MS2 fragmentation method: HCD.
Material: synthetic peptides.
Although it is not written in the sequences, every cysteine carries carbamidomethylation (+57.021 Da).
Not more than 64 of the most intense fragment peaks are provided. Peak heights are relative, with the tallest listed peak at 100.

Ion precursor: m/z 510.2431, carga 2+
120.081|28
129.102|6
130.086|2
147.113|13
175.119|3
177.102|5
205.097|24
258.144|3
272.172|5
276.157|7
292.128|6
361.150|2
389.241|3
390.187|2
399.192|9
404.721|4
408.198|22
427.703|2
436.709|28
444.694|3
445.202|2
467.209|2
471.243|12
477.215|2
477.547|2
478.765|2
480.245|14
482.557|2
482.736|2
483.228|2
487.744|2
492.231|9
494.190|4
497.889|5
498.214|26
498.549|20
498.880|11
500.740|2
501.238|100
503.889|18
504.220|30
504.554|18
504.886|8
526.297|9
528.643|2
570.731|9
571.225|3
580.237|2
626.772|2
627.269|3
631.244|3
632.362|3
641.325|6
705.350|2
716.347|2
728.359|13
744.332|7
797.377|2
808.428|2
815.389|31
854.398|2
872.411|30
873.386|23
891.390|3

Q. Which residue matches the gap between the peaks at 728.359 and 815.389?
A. Observed 87.030, residue mass 87.032, matched to serine (S).

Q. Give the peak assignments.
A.
147.11	y1
276.16	y2
389.24	y3
526.30	y4
641.33	y5
728.36	y6
815.39	y7
408.20	y7++
872.41	y8
436.71	y8++
205.10	b2
292.13	b3
494.19	b5
631.24	b6
744.33	b7
129.10	y1-H2O
130.09	y1-NH3
258.14	y2-H2O
797.38	y7-H2O
399.19	y7-H2O++
854.40	y8-H2O
427.70	y8-H2O++
361.15	b4-H2O
177.10	a2
501.24	parent-H2O++
120.08	imm(F)

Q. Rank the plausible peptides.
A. {"FGSSDHLEK": "99%"}

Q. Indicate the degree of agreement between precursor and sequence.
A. With a calculated m/z of 510.2433, the error comes to -0.3 ppm.

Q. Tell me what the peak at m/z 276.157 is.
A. m/z 276.157 is due to y2, that is, the last 2 residues (EK), charge 1+.

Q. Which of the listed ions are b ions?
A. b2, b3, b5, b6 and b7.

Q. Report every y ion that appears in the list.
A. y1, y2, y3, y4, y5, y6, y7 and y8.